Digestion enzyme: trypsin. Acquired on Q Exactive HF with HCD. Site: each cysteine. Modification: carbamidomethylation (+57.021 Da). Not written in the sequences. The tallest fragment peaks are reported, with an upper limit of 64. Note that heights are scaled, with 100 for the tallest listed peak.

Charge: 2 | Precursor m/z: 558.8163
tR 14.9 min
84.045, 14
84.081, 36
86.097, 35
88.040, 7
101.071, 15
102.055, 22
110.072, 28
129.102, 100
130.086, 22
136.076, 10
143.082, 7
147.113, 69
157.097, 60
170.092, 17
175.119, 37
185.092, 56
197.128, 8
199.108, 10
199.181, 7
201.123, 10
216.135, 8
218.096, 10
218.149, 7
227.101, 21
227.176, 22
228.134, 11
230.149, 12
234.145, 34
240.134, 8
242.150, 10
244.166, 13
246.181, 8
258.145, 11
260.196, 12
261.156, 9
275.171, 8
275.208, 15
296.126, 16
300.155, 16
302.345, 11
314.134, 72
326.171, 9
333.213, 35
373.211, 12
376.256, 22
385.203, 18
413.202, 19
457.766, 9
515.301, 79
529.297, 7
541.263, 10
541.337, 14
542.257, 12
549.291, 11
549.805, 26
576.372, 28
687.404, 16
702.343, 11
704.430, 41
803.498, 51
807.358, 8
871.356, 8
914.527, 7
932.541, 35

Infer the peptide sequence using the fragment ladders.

For the precursor at m/z 558.8163 in charge state 2+, the neutral mass is 1115.618 Da.

The y ladder begins at 19.018 (water plus a proton) and is read from the C-terminus:
y1 147.113: +128.095 = K
y2 275.208: +128.095 = K
y3 376.256: +101.048 = T
y5 576.372: +200.116 = a gap (could be L/I + S, or T + V, in either order)
y6 704.430: +128.058 = Q
y7 803.498: +99.068 = V
y8 932.541: +129.043 = E
MH+ minus the last y ion: 184.08 = a gap (could be P + S, in either order)

b ladder, read from the N-terminal end, beginning with a proton (1.007):
b2 185.092: +184.085 = a gap (could be P + S, in either order)
b3 314.134: +129.042 = E
b4 413.202: +99.068 = V
b5 541.263: +128.061 = Q

Result: {184.085}EVQ{200.116}TKK, incomplete where a mass is shown.

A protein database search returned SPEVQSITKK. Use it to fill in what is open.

184.085 Da is SP, whose residues add up to 184.085.
200.116 Da is SI, whose residues add up to 200.116.
Calculated mass 1115.619 Da; observed 1115.618 Da.

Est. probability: 99%
Peak annotations: y1 = 147.113 | y2 = 275.208 | y3 = 376.256 | y5 = 576.372 | y6 = 704.430 | y7 = 803.498 | y8 = 932.541 | y9^2 = 515.301 | b2 = 185.092 | b3 = 314.134 | b4 = 413.202 | b5 = 541.263 | y1-H2O = 129.102 | y1-NH3 = 130.086 | y6-NH3 = 687.404 | y8-H2O = 914.527 | y8-H2O^2 = 457.766 | b3-H2O = 296.126 | a2 = 157.097 | internal PE-CO = 199.108 | internal SI = 201.123 | internal PE = 227.101 | internal VQ = 228.134 | internal TK = 230.149 | internal PEV = 326.171 | E-H2O immonium = 84.045 | K-NH3 immonium = 84.081 | L/I immonium = 86.097 | Q immonium = 101.071 | E immonium = 102.055